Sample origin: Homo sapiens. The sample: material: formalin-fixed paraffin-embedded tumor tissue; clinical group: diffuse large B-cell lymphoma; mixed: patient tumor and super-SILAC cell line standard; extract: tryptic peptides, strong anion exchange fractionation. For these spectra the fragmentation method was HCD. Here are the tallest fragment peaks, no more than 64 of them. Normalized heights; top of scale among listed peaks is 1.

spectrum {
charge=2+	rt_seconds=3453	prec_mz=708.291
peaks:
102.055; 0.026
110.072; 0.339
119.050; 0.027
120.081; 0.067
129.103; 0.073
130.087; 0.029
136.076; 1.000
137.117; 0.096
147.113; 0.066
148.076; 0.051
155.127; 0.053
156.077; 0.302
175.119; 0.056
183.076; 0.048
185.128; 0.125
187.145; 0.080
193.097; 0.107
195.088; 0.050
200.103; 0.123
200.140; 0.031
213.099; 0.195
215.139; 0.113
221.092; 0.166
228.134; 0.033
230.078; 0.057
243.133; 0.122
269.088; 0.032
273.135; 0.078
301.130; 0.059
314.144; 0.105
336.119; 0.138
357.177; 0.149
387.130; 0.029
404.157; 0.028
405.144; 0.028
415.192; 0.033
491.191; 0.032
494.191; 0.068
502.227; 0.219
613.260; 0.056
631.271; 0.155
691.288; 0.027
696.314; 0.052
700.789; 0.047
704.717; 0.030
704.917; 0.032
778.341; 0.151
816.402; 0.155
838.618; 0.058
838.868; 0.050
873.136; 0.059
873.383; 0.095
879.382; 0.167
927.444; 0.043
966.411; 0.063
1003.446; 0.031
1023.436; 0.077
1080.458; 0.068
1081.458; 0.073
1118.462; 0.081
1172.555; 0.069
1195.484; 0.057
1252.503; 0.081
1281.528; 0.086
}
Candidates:
1. YGDGGSTFQ[Deamidated]STTGH [99%]
Mods: deamidation on Q9; Elemental formula: C59H82N16O25; Cleavages seen: 13 of 13; Protein match: Heterogeneous nuclear ribonucleoprotein H (HNRNPH1, P31943); Protein's organism: Homo sapiens; Observed mass: 1414.567 Da; Order not fixed by the main ion series: none
Annotation:
| m/z | ion |
|---|---|
| 110.072 | immonium H |
| 120.081 | immonium F |
| 136.076 | immonium Y |
| 156.077 | y1 |
| 193.097 | a2 |
| 195.088 | y2-H2O |
| 213.099 | y2 |
| 221.092 | b2 |
| 230.078 | internal GDG |
| 314.144 | y3 |
| 336.119 | b3 |
| 415.192 | y4 |
| 502.227 | y5 |
| 613.260 | y6-H2O |
| 631.271 | y6 |
| 778.341 | y7 |
| 879.382 | y8 |
| 966.411 | y9 |
| 1023.436 | y10 |
| 1080.458 | y11 |
| 1081.458 | y11+i |
| 1195.484 | y12 |
| 1252.503 | y13 |